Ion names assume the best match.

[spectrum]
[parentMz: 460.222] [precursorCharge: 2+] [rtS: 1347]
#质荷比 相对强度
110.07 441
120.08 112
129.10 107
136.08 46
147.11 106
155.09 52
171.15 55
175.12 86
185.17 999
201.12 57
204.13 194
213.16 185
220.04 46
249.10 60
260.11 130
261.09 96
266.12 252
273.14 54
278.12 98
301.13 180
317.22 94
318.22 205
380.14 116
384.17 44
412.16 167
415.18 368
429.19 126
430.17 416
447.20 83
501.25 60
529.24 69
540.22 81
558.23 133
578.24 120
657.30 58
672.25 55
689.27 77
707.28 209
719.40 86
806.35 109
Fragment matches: 185.17: a2, 110.07: Imm-H, 430.17: internal EYH, 415.18: y3, 266.12: internal HQ, 707.28: y5, 213.16: b2, 301.13: internal YH, 412.16: internal EYH-H2O, 558.23: internal EYHQ, 260.11: y2-H2O, 429.19: internal YHQ, 578.24: y4, 806.35: y6, 278.12: y2, 261.09: y2-NH3, 689.27: y5-H2O, 529.24: internal VEYH, 273.14: internal YH-CO, 136.08: Imm-Y
Leading candidate: LVEYHQM (confident)
Specificity: one end was not made by the enzyme
Residues the ladder does not order: Q6-M7

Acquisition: The enzyme used for digestion was trypsin. Spectrometer: Q Exactive.